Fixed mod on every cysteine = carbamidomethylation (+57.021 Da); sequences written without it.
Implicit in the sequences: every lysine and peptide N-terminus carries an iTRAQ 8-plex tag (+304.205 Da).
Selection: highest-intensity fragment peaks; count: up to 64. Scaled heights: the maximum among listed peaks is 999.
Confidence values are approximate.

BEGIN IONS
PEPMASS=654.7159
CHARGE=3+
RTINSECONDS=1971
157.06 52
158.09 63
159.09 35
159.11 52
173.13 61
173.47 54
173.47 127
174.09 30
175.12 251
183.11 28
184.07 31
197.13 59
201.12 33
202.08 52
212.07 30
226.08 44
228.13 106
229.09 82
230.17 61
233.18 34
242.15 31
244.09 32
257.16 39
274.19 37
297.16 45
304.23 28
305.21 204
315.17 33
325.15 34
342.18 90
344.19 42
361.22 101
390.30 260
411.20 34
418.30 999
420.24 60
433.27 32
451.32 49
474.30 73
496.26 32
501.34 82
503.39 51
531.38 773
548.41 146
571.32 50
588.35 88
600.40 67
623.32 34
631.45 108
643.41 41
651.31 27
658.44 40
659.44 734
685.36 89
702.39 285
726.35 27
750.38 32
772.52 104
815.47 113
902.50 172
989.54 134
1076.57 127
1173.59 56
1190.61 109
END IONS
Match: LLQINSSSINNLSVR
ID confidence: 99%
PTMs: only the fixed ones | Chemical formula: C77[13C]7H148N25[15N]O27 | Bonds covered: 14 of 14 | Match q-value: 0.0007 | From protein: SED5-binding protein 3 (SFB3, P38810) | Position in protein: 761-775 | Organism: Saccharomyces cerevisiae | Precursor neutral mass: 1961.126 Da
Peak annotations:
mz,ion
158.09,y1-NH3
173.13,int SI-CO
174.09,int NS-CO
175.12,y1
183.11,int SI-H2O
184.07,int NS-H2O
201.12,int SI
202.08,int NS
228.13,int IN
229.09,int NN
242.15,int LQ
257.16,y2-NH3
274.19,y2
297.16,int INS-H2O
305.21,cleaved tag
315.17,int INS
342.18,int INN
344.19,y3-NH3
361.22,y3
390.30,a1
418.30,b1
474.30,y4
503.39,a2
531.38,b2
571.32,y5-NH3
588.35,y5
631.45,a3
659.44,b3
685.36,y6-NH3
702.39,y6
772.52,b4
815.47,y7
902.50,y8
989.54,y9
1076.57,y10
1173.59,y11-NH3
1190.61,y11

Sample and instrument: Taxonomy: Saccharomyces cerevisiae. The study presents a quality control platform for isobaric-tag (TMTpro) quantification built on a Triple Knock-Out yeast digest standard, in which knockout channels reveal ratio compression from ion interference. Labelled standard digests are acquired with different acquisition methods to compare interference and instrument performance. Proteolytic enzyme: trypsin. Fragmentation type: HCD.